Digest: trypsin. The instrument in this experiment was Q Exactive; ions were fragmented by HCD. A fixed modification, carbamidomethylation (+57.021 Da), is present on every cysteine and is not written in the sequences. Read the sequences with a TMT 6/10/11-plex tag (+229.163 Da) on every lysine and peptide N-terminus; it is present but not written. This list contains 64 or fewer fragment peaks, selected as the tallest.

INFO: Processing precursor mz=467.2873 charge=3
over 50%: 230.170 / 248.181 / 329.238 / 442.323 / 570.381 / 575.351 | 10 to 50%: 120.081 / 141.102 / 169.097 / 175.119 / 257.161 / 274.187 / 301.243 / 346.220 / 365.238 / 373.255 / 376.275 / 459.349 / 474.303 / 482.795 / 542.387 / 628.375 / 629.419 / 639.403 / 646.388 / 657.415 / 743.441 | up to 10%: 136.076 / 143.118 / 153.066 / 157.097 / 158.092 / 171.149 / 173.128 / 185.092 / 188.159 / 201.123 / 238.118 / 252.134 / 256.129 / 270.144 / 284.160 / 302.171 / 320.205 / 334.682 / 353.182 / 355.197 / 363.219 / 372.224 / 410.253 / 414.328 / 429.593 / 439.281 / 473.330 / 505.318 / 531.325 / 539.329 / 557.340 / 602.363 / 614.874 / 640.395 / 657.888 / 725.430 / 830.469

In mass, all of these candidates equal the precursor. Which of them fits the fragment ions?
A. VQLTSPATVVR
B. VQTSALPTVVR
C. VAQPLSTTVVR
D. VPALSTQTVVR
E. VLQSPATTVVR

It is E, VLQSPATTVVR.

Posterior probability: 0.99
Explained peaks:
- 175.12: y1
- 274.19: y2
- 373.26: y3
- 474.30: y4
- 575.35: y5
- 646.39: y6
- 743.44: y7
- 372.22: y7^2
- 830.47: y8
- 329.24: b1
- 442.32: b2
- 570.38: b3
- 657.42: b4
- 158.09: y1-17
- 257.16: y2-17
- 557.34: y5-18
- 628.38: y6-18
- 725.43: y7-18
- 363.22: y7-18^2
- 639.40: b4-18
- 301.24: a1
- 414.33: a2
- 542.39: a3
- 629.42: a4
- 141.10: internal PA-28
- 157.10: internal SP-28
- 169.10: internal PA
- 173.13: internal TV-28
- 185.09: internal SP
- 201.12: internal TV
- 238.12: internal SPA-18
- 252.13: internal PAT-18
- 256.13: internal SPA
- 270.14: internal PAT
- 284.16: internal TTV-18
- 302.17: internal TTV
- 230.17: intact tag